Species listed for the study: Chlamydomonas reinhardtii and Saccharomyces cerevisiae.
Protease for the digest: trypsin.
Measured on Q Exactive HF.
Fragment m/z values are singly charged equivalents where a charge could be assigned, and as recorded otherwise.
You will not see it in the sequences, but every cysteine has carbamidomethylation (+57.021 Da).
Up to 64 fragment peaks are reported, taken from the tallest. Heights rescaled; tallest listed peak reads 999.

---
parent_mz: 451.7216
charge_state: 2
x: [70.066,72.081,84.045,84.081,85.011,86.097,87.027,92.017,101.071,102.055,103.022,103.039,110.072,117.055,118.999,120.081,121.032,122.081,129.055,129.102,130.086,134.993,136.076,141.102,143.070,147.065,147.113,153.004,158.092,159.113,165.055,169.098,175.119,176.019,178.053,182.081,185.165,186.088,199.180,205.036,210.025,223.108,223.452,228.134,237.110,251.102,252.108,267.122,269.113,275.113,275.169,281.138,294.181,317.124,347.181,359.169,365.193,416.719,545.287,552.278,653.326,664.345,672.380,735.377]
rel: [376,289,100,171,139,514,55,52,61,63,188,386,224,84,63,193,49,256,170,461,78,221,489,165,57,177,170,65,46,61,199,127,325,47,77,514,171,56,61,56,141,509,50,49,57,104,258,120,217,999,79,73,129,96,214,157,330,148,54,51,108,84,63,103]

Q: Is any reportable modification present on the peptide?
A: No, nothing to report.

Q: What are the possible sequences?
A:
- HNIPTASY [90%]

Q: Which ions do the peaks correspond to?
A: 182.081 -> y1, 269.113 -> y2, 252.108 -> b2, 365.193 -> b3, 251.102 -> y2-H2O, 347.181 -> b3-H2O, 545.287 -> b5-H2O, 70.066 -> immonium P, 86.097 -> immonium L/I, 110.072 -> immonium H, 136.076 -> immonium Y

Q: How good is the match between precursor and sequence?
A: Referenced to the computed m/z of 451.7220, the error is -0.8 ppm.